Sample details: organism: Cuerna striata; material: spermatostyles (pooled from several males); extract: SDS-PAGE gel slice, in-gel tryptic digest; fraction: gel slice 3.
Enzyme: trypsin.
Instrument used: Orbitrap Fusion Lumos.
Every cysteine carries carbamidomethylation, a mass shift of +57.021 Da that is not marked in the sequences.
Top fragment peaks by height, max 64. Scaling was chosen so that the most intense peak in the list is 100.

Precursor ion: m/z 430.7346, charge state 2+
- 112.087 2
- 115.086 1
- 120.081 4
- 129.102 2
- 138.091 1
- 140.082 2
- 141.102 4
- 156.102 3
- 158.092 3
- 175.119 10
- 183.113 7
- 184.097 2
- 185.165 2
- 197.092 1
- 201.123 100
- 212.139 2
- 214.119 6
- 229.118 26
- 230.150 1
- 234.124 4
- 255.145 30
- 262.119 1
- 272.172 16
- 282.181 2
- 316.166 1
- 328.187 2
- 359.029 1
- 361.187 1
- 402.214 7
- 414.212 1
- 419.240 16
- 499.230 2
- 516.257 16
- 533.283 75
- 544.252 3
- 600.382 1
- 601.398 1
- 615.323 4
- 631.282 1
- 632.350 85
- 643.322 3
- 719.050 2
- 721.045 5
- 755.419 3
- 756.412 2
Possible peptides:
- DLVNFPR, 99%
Modified residues: none; Theoretical neutral mass: 859.4552 Da; Mass error: -0.6 ppm; Share of listed intensity explained: 88%
Assignments:
m/z 175.119: y1 +R
m/z 272.172: y2 +P
m/z 419.240: y3 +F
m/z 533.283: y4 +N
m/z 632.350: y5 +V
m/z 229.118: b2 +DL
m/z 328.187: b3 +V
m/z 158.092: y1-NH3
m/z 255.145: y2-NH3
m/z 402.214: y3-NH3
m/z 516.257: y4-NH3
m/z 615.323: y5-NH3
m/z 201.123: a2
m/z 214.119: int(VN)
m/z 234.124: int(NF-CO)
m/z 262.119: int(NF)
m/z 361.187: int(VNF)
m/z 112.087: Imm-R-NH3
m/z 120.081: Imm-F